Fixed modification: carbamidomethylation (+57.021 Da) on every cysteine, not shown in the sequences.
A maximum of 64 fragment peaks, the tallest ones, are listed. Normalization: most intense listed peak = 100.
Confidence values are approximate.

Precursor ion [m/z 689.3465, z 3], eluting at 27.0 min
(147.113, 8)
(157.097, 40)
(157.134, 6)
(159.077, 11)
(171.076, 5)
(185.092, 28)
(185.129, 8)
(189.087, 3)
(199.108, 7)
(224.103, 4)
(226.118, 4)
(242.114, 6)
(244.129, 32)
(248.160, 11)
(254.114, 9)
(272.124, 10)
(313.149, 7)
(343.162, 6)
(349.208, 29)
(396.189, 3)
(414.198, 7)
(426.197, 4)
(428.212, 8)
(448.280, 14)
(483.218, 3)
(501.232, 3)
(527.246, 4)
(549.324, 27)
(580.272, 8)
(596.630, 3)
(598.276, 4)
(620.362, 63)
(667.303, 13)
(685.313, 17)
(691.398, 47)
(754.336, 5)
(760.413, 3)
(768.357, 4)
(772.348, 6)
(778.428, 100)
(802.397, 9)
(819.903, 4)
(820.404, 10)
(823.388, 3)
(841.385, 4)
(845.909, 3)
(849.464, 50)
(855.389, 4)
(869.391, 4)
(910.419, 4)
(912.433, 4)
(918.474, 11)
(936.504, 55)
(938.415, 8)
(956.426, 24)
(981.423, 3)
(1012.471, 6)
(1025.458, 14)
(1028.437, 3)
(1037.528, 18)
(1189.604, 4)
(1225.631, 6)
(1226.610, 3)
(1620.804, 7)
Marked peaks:
mz,ion
147.113,y1
157.097,b2
159.077,internal GT
171.076,internal ST-H2O
185.092,internal SP
189.087,internal ST
224.103,internal PSG-H2O
226.118,b3-H2O
242.114,internal PSG
244.129,b3
248.160,y2
254.114,internal SPS-H2O
272.124,internal SPS
343.162,internal PSGT
349.208,y3
414.198,internal PSGTA
426.197,internal PSPSG
428.212,b5
448.280,y4
501.232,internal PSGTAS
527.246,internal PSPSGT
549.324,y5
620.362,y6
691.398,y7
760.413,y8-H2O
778.428,y8
819.903,y18^2
823.388,b10-H2O
849.464,y9
910.419,b11-H2O
936.504,y10
1225.631,y13
1620.804,y18-H2O
Potential peptides:
1. GVSPSPSGTASTTSASAATVTTK (99%)
Formula: C84H144N24O36 | Backbone bonds with an ion: 14 of 22 | Source protein: Dolichyl-diphosphooligosaccharide--protein glycosyltransferase subunit OST2 (SMACR_00392, A0A8S8ZJ81) | Location: 13-35 | Taxon: Sordaria macrospora | Residues the ladder does not order: G1-V2, P4-S5, P6-A10, S11-T13

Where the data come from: Sample species: Sordaria macrospora. Experimental condition: strain: R19027 (wild type); genotype: wild type; genome: PRJNA391581; material: mycelium; time: 7 days; medium: BMM liquid medium; method: trypsin digestion, pH 8. The protease used was trypsin.